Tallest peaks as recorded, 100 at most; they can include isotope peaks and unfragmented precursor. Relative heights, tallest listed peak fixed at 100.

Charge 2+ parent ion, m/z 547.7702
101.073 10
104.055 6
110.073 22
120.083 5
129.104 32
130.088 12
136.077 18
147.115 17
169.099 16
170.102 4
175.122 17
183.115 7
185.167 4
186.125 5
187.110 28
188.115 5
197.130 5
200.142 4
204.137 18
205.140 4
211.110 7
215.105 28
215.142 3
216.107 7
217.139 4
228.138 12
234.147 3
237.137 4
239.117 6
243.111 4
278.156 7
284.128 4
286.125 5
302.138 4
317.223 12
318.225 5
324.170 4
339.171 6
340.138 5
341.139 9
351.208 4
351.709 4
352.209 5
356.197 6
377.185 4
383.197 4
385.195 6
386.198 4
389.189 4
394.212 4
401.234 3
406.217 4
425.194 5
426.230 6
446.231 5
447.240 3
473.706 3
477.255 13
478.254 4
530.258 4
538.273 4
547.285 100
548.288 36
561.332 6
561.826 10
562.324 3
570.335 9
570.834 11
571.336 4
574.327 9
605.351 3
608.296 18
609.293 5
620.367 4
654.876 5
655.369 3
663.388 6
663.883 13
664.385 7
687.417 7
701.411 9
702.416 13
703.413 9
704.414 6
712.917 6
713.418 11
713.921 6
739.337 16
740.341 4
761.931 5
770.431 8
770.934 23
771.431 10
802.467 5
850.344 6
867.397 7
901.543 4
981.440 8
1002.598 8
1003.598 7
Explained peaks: 101.07 Q immonium | 104.06 M immonium | 129.10 y1-H2O | 130.09 y1-NH3 | 147.12 y1 | 200.14 a2 | 211.11 b2-NH3 | 228.14 b2 | 278.16 y2 | 339.17 b3-NH3 | 356.20 b3 | 389.19 y3-NH3 | 406.22 y3 | 477.26 y4 | 478.25 y4 M+1 | 608.30 y5 | 739.34 y6 | 740.34 y6 M+1 | 867.40 y7 | 981.44 y8
Candidates: {"LNQMMAQMK": 0.99}
PTMs: none
Formula: C44H79N13O13S3
Precursor error: +16.1 ppm
Share of listed intensity explained: 22%
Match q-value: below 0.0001

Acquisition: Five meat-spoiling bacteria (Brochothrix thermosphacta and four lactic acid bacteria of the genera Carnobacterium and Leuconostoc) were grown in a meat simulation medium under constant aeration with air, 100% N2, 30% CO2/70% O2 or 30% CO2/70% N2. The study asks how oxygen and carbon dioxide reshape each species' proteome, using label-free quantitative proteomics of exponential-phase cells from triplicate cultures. The sample: material: bacterial cells; medium: meat simulation medium; time: exponential growth phase. The proteins had been digested by trypsin. Spectra were acquired by HCD fragmentation; the instrument was Q Exactive HF-X.